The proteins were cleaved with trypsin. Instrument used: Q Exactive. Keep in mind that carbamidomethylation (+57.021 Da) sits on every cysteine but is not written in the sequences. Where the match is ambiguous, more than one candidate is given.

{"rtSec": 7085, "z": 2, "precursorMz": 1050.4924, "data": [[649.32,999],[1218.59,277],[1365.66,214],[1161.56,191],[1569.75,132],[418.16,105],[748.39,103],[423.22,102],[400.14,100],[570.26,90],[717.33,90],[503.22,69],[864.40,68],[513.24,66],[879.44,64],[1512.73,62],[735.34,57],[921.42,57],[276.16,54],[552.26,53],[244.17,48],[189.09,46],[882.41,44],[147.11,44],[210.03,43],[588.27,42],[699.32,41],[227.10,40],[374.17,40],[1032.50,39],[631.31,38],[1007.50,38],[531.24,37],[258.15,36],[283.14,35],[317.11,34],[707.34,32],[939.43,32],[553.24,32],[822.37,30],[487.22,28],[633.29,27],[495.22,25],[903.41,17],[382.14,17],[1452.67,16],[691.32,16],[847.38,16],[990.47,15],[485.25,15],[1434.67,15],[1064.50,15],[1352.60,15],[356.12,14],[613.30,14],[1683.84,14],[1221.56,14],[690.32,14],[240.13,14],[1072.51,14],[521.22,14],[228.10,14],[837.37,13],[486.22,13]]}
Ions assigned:
* 147.11 = y1
* 189.09 = b2
* 227.10 = int PE
* 228.10 = b3-18
* 258.15 = y2-18
* 276.16 = y2
* 283.14 = int PGQ
* 317.11 = int SGGD
* 374.17 = int PEF
* 400.14 = b5-18
* 418.16 = b5
* 423.22 = y3
* 513.24 = b6-18
* 531.24 = b6
* 552.26 = y4
* 570.26 = b7-18
* 588.27 = b7
* 631.31 = y5-18
* 649.32 = y5
* 707.34 = a8
* 717.33 = b8-18
* 735.34 = b8
* 748.39 = y6
* 864.40 = b9-18
* 879.44 = y7
* 882.41 = b9
* 921.42 = b10-18
* 939.43 = b10
* 990.47 = y8-17
* 1007.50 = y8
* 1064.50 = y9
* 1161.56 = y10
* 1218.59 = y11
* 1221.56 = b13
* 1352.60 = b14
* 1365.66 = y12
* 1434.67 = b15-17
* 1512.73 = y13
* 1569.75 = y14
Possible peptides: {"TSGGDLGFFGPGQMVPEFEK": "99%"}
Precursor error: +1.5 ppm | Order taken from the database: T1-S2, G3-D5